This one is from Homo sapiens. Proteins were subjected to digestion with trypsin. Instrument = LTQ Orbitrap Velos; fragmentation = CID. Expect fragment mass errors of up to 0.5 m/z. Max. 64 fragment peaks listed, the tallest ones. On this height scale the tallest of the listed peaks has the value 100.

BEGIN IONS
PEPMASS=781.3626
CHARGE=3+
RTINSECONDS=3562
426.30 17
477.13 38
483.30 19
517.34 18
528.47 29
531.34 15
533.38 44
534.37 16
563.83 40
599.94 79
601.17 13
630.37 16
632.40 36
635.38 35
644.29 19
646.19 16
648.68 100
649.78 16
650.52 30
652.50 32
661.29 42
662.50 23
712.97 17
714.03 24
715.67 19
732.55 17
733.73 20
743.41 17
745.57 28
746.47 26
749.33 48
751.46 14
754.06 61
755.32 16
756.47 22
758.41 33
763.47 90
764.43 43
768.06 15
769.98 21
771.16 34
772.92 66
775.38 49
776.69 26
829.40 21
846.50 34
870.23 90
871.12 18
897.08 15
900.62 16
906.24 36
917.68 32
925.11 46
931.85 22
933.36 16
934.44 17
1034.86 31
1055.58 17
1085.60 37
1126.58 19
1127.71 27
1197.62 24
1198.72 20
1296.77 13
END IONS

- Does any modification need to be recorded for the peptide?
  Yes (oxidation on M1).

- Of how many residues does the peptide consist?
  Residue count: 23.

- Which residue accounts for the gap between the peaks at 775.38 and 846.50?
  Taking the difference yields 71.12, in agreement with alanine (A), residue mass 71.04.

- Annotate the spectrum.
  477.13  b4
533.38  y4
534.37  y4 isotope
563.83  b11^2
644.29  y13^2 or y6-NH3
648.68  b13^2
661.29  y6
749.33  b15^2
775.38  y7
829.40  y8-NH3
846.50  y8
870.23  b18^2
917.68  y9
1055.58  b10
1126.58  b11
1197.62  b12
1198.72  b12 isotope
1296.77  b13

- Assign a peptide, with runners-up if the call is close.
  #1 M(ox)EAEPAEPLAAAVEAANGAEQTR (99%)

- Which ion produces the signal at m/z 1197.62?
  m/z 1197.62, ion b12, the first 12 residues (MEAEPAEPLAAA), charge 1+.

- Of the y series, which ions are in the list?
  y4, y6, y7, y8 and y9.

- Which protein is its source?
  Smoothelin (SMTN, P53814), residues 545 to 567.